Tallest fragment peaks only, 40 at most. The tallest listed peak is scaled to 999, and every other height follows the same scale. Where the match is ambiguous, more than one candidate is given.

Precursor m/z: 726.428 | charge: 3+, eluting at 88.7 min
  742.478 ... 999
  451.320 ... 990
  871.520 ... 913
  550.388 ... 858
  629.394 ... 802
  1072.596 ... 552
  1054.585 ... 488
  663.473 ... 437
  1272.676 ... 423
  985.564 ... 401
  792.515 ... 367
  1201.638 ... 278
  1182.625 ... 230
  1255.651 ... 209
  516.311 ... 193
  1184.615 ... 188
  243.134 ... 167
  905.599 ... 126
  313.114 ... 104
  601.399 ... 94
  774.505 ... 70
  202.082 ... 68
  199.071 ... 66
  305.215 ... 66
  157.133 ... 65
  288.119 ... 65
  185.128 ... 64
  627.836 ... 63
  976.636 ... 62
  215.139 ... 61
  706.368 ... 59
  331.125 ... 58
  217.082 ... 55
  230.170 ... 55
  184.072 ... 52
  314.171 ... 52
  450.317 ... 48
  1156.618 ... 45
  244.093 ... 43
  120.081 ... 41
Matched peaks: 451.320 y1 | 550.388 y2 | 663.473 y3 | 792.515 y4 | 905.599 y5 | 976.636 y6 | 516.311 b2 | 629.394 b3 | 742.478 b4 | 871.520 b5 | 985.564 b6 | 1072.596 b7 | 1201.638 b8 | 1272.676 b9 | 774.505 y4-H2O | 1054.585 b7-H2O | 1184.615 b8-NH3 | 1255.651 b9-NH3 | 601.399 a3 | 157.133 internal-AL-CO | 184.072 internal-NS-H2O | 185.128 internal-AL | 199.071 internal-SE-H2O | 202.082 internal-NS | 215.139 internal-LE-CO | 217.082 internal-SE | 243.134 internal-LE | 244.093 internal-EN | 288.119 internal-SEA | 313.114 internal-ENS-H2O | 314.171 internal-EAL | 331.125 internal-ENS | 305.215 whole tag
Likeliest peptide: (tmtpro)-PNILENSEALELVK(tmtpro) (0.99)
Bonds covered: 12 of 13; Protein match: Gamma-enolase (Eno2, P07323); Protein positions: 215-228; Species: Rattus norvegicus; Neutral mass: 2176.262 Da

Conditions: Taxonomy: Rattus norvegicus. Protease: trypsin. Data were collected on Q Exactive HF.